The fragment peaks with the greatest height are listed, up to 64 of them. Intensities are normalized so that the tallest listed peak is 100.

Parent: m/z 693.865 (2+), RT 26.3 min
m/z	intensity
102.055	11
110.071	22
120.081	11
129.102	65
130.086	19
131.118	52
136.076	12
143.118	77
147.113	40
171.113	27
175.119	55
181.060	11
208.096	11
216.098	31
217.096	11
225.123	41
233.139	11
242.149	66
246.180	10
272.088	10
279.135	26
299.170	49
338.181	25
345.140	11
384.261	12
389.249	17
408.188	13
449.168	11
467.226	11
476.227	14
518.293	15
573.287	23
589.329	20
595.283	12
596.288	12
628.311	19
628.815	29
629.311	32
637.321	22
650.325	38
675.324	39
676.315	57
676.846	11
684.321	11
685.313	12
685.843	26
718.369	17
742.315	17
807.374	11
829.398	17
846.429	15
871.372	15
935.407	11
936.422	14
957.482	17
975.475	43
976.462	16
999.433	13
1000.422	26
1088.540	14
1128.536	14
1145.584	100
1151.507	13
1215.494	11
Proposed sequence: LQGLEQEAENKK
Estimated probability: 99%
Elemental formula: C58H99N17O22 | Intensity explained: 43% | Backbone bonds with an ion: 10 of 11 | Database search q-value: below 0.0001 | Organism: Mus musculus | Precursor neutral mass: 1385.715 Da | Order taken from the database: N10-K11
Ions assigned:
102.055 immonium E
129.102 y1-H2O
130.086 y1-NH3
147.113 y1
225.123 b2-NH3
242.149 b2
299.170 b3
389.249 y3
518.293 y4
573.287 y10(2+)
589.329 y5
628.311 y11-H2O(2+)
628.815 y11-NH3(2+)
629.311 y11-NH3(2+) M+1
637.321 y11(2+)
718.369 y6
829.398 y7-NH3
846.429 y7
975.475 y8
1145.584 y10

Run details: Sample species: Mus musculus. Conditions of this sample: strain: C57BL/6; material: jejunum enterocytes. Peptides were generated by digestion with trypsin. Tandem mass spectra were obtained by HCD.